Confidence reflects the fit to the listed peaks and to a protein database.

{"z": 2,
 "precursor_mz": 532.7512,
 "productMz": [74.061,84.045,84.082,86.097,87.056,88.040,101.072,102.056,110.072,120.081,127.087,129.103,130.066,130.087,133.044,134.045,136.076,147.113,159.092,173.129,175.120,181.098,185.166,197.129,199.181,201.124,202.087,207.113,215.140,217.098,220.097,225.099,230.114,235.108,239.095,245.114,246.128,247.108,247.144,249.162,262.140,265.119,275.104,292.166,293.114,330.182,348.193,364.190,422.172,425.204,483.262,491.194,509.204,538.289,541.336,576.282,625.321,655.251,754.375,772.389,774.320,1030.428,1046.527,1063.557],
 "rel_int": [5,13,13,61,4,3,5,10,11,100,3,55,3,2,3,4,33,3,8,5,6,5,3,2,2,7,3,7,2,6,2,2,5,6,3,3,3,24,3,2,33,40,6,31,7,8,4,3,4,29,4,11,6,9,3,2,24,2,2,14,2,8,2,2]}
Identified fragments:
134.045	y1
262.140	y2
425.204	y3
538.289	y4
625.321	y5
772.389	y6
293.114	b2
245.114	y2-NH3
754.375	y6-H2O
275.104	b2-H2O
422.172	b3-H2O
509.204	b4-H2O
102.056	a1
265.119	a2
173.129	int(SI-CO)
201.124	int(SI)
207.113	int(FS-CO)
217.098	int(FS-H2O)
235.108	int(FS)
292.166	int(YK)
330.182	int(FSI-H2O)
348.193	int(FSI)
364.190	int(SIY)
84.045	imm E-H2O
84.082	imm K-NH3
86.097	imm L/I
88.040	imm D
120.081	imm F
136.076	imm Y
Sequence: EYFSIYKD
Chance of being right: 0.99
Not ruled out: none found
Modified residues: none | Mass error: +1.5 ppm | Share of listed intensity explained: 71% | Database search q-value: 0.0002 | From protein: Ribosomal protein uL3 glutamine methyltransferase (prmB, A0A6S5JY44)

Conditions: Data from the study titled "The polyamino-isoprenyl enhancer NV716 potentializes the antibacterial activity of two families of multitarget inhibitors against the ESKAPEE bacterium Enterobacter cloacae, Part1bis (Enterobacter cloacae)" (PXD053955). Biological source: Enterobacter cloacae. Digestion: trypsin. The mass spectrometer was Q Exactive Plus. Where isotope peaks gave a fragment's charge, it was converted to its singly charged m/z.